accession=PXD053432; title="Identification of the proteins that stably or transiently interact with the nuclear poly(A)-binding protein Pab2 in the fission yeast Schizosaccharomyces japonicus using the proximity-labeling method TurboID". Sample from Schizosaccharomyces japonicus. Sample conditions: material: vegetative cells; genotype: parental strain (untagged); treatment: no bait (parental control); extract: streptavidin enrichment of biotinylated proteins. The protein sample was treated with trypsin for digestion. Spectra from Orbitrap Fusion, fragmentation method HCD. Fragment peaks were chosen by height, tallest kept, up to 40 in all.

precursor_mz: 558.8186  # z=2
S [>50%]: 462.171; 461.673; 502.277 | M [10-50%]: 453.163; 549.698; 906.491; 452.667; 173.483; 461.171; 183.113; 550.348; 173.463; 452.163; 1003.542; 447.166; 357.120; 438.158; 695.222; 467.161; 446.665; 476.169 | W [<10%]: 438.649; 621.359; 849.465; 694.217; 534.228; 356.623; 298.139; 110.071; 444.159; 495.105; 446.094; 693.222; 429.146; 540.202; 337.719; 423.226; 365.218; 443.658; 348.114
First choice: IPGEVVVFEK
Posterior probability: 99%
Elemental formula: C53H85N11O15
Precursor mass error: -0.0 ppm
Share of listed intensity explained: 17%
Bonds covered: 5 of 9
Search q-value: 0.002
Precursor neutral mass: 1115.623 Da
Fragment ions: 423.226 y3, 621.359 y5, 849.465 y7, 906.491 y8, 1003.542 y9, 502.277 y9++